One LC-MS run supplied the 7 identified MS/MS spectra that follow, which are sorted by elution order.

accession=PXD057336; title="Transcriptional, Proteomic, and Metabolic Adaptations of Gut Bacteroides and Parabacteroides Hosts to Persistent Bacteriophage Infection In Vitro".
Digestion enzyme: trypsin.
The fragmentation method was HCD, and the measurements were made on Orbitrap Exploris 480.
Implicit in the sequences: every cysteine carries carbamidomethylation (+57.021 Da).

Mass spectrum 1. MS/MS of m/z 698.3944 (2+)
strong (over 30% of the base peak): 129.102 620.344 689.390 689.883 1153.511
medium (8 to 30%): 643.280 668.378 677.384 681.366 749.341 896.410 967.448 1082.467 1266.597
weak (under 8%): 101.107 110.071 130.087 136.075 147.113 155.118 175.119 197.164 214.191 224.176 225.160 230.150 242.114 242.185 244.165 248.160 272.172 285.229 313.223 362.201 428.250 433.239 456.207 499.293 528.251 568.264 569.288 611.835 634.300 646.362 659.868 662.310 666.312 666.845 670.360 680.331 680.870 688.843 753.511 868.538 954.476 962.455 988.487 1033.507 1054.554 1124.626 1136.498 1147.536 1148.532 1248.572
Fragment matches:
- 175.119: y_1
- 272.172: y_2
- 499.293: y_8++
- 528.251: b_4
- 643.280: b_5
- 689.390: precursor-H2O++
- 689.883: precursor-NH3++
- 753.511: y_6
- 868.538: y_7
- 1124.626: b_9
Leading candidate: NQREDVLLRPR
Posterior probability: 95%
Molecular formula: C58H102N22O18

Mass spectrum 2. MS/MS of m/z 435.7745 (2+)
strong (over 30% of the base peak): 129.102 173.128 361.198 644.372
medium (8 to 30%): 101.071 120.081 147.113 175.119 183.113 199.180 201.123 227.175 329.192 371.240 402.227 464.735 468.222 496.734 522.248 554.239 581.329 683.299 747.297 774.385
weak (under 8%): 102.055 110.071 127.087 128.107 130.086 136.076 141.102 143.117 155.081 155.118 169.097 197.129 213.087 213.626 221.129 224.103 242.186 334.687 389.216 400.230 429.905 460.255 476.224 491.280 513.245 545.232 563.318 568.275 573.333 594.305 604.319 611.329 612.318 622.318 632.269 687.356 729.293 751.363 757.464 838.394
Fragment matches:
- 101.071: immonium Q
- 129.102: y_1-H2O
- 130.086: y_1-NH3
- 147.113: y_1
- 199.180: a_2
- 227.175: b_2
- 389.216: y_3
- 460.255: y_4
- 573.333: y_5
- 644.372: y_6
- 757.464: y_7
Leading candidate: IIALANQK
Posterior probability: 90%
Molecular formula: C39H71N11O11

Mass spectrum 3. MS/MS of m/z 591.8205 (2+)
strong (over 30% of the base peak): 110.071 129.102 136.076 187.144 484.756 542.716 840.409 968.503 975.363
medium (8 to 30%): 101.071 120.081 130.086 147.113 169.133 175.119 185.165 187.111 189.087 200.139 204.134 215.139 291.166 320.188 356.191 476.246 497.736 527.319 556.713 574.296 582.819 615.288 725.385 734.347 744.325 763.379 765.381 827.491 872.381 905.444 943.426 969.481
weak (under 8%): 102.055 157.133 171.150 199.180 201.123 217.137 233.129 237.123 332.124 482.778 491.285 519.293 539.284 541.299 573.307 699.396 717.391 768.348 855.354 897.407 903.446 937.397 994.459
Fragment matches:
- 120.081: immonium F
- 129.102: y_1-H2O
- 130.086: y_1-NH3
- 147.113: y_1
- 187.144: a_2
- 204.134: y_2
- 215.139: b_2
- 291.166: y_3
- 476.246: y_9-NH3++
- 484.756: y_9++
- 491.285: y_5
- 541.299: y_10++
- 582.819: precursor-H2O++
- 725.385: y_7
- 840.409: y_8
- 968.503: y_9
Leading candidate: TLKDSFSLSGK
Posterior probability: 99%
Molecular formula: C52H87N13O18

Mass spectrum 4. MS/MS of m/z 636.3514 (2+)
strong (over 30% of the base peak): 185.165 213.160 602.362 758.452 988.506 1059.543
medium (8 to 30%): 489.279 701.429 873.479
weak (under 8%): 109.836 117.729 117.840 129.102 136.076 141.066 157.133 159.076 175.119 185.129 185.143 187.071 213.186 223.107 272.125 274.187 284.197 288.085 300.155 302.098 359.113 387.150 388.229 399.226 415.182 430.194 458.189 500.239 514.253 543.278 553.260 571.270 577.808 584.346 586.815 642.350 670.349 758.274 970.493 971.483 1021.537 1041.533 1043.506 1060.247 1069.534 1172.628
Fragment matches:
- 157.133: LA-CO internal
- 159.076: AD-CO internal
- 175.119: y_1
- 185.129: LA internal
- 185.165: a_2
- 187.071: AD internal
- 213.160: b_2
- 272.125: DGV internal
- 274.187: y_2
- 284.197: b_3
- 288.085: DDG internal
- 300.155: LAD internal
- 302.098: ADD internal
- 387.150: DDGV internal
- 388.229: y_3
- 399.226: b_4
- 415.182: LADD internal
- 489.279: y_4
- 514.253: b_5
- 543.278: a_6
- 553.260: b_6-H2O
- 571.270: b_6
- 577.808: y_11-H2O++
- 584.346: y_5-H2O
- 586.815: y_11++
- 602.362: y_5
- 701.429: y_6
- 758.452: y_7
- 873.479: y_8
- 970.493: y_9-H2O
- 971.483: y_9-NH3
- 988.506: y_9
- 1041.533: y_10-H2O
- 1059.543: y_10
- 1172.628: y_11
Leading candidate: VLADDGVLTNVR
Posterior probability: 99%
Molecular formula: C54H94N16O19

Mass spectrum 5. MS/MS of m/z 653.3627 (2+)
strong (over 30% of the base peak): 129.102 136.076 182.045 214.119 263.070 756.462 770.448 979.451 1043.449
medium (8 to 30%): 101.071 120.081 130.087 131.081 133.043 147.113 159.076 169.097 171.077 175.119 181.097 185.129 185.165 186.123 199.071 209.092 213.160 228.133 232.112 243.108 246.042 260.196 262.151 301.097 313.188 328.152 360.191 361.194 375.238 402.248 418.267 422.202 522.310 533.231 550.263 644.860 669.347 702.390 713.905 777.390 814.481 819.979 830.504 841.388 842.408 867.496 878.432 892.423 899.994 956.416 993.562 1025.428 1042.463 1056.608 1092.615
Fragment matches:
- 101.071: immonium Q
- 129.102: y_1-H2O
- 130.087: y_1-NH3
- 147.113: y_1
- 181.097: a_2
- 209.092: b_2
- 260.196: y_2
- 418.267: y_4
- 422.202: b_4
- 533.231: b_5-NH3
- 550.263: b_5
- 756.462: y_7
- 867.496: y_8-NH3
Leading candidate: (-17.03)-QPVNQPLQTGLK
Posterior probability: 99%
Molecular formula: C58H96N16O18

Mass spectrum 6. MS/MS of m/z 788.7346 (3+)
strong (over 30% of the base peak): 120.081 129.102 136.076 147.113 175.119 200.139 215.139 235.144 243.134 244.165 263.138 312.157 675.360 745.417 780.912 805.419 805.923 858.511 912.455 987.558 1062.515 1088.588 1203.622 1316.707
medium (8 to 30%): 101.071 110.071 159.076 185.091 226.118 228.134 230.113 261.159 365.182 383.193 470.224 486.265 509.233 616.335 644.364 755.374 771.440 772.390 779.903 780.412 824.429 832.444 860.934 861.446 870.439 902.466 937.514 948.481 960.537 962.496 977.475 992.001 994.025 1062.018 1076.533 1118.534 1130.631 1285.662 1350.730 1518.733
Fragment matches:
- 101.071: immonium Q
- 110.071: immonium H
- 120.081: immonium F
- 129.102: y_1-H2O
- 147.113: y_1
- 244.165: y_2
- 312.157: b_3
- 365.182: b_4-H2O
- 383.193: b_4
- 470.224: b_5
- 509.233: b_6-H2O
- 805.419: y_14++
- 805.923: y_14++ isotope
- 860.934: y_15-H2O++
- 1062.018: y_20-NH3++
- 1062.515: b_11-NH3
- 1285.662: y_11
Leading candidate: (-17.03)-QLSASGVEPQVDNLNTHSFLPK
Posterior probability: 90%
Molecular formula: C104H162N28O35

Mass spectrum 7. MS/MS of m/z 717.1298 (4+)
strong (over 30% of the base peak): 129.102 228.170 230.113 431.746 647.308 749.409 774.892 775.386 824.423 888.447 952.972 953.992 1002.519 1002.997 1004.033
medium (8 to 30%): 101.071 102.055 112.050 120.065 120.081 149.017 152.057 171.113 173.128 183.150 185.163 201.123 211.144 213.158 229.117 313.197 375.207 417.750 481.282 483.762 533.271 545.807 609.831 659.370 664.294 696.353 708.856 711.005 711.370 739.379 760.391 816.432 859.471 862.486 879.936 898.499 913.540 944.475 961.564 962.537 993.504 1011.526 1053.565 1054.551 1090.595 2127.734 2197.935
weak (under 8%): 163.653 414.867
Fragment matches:
- 101.071: immonium Q
- 102.055: immonium E
- 129.102: a_2
- 171.113: VA internal
- 185.163: LV-CO internal
- 201.123: VE-CO internal
- 213.158: LV internal
- 229.117: VE internal
- 313.197: b_3
- 375.207: b_7++
- 431.746: b_8++
- 481.282: b_9++
- 533.271: y_5
- 545.807: b_10++
- 609.831: b_11++
- 647.308: y_6
- 659.370: b_12++
- 739.379: y_13++
- 749.409: b_7
- 760.391: y_7
- 774.892: y_14++
- 824.423: y_15++
- 859.471: y_8
- 862.486: b_8
- 879.936: y_16-NH3++
- 888.447: y_16++
- 944.475: y_17-NH3++
- 952.972: y_17++
- 961.564: b_9
- 993.504: y_18-H2O++
- 1002.519: y_18++
- 1004.033: b_18++
- 1053.565: b_19++
- 1090.595: b_10
Leading candidate: GVRPPQNLVEQVASRPYDVLNSAEAR
Posterior probability: 90%
Molecular formula: C123H201N39O40